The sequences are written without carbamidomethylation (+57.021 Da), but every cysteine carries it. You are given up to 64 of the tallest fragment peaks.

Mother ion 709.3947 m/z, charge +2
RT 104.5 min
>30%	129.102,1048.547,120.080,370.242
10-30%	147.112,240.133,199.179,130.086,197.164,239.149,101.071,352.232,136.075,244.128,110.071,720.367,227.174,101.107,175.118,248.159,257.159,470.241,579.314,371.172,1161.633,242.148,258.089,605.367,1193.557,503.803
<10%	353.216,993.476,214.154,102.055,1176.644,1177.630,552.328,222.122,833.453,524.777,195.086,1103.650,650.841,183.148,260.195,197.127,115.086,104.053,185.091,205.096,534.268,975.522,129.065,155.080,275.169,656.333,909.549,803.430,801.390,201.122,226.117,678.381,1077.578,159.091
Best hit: KQIPCIVSMLTK
Est. probability: 90%
Could also be: none close
Modifications: only the fixed ones
Elemental formula: C62H112N16O17S2
Mass error: -5.9 ppm
Matched intensity: 49%
Bond coverage: 6 of 11
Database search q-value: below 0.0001
From protein: Caspase-3 (CASP3, A0A671VEE6)
Organism: Sparus aurata
Precursor neutral mass: 1416.775 Da
Assignments: 101.071 imm(Q), 101.107 a1, 104.053 imm(M), 129.102 y1-H2O, 130.086 y1-NH3, 147.112 y1, 239.149 b2-H2O, 240.133 b2-NH3, 248.159 y2, 257.159 b2, 352.232 b3-H2O, 353.216 b3-NH3, 370.242 b3, 371.172 int IPC, 470.241 int PCIV, 524.777 y9^2, 579.314 y5, 678.381 y6, 1048.547 y9, 1161.633 y10

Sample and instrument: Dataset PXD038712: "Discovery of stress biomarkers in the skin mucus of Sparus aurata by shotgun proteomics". Sample species: Sparus aurata. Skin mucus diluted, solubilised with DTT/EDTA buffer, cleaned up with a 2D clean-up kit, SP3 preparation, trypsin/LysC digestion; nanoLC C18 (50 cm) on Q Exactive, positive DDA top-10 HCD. Enzyme used for proteolysis: trypsin. Measurements were performed with Q Exactive as the instrument.